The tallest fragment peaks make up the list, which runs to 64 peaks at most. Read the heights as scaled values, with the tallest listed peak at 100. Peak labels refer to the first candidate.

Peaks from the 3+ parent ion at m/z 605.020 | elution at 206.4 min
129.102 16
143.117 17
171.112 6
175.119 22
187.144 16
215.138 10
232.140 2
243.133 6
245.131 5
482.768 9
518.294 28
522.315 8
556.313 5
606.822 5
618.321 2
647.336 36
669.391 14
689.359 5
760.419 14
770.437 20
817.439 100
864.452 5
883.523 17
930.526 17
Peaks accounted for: 175.119 y1 +R | 518.294 y4 +TLE | 647.336 y5 +E | 760.419 y6 +L | 817.439 y7 +G | 930.526 y8 +L | 522.315 y9^2+ +L | 215.138 b2 +TL | 770.437 b7 | 883.523 b8 +L | 187.144 a2 | 143.117 int GL-CO | 171.112 int GL | 243.133 int LE
Candidates, best first:
1. TLKQGLELLGLETLER (0.99)
PTMs: none
Formula: C80H141N21O26
Theoretical neutral mass: 1812.0357 Da
Share of listed intensity explained: 82%
Bonds covered: 8 of 15
Source protein: Arginine--tRNA ligase (argS, Q88CU1)
Residues: 562-577
Neutral mass: 1812.038 Da
Residues the ladder does not order: T1-L2, K3-E7, T13-E15

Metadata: Taxonomy: Pseudomonas putida KT2440. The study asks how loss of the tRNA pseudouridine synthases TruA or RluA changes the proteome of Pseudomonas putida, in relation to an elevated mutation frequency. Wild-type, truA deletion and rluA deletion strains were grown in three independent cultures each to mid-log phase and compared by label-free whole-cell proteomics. The protease here was trypsin. Measured on LTQ Orbitrap XL.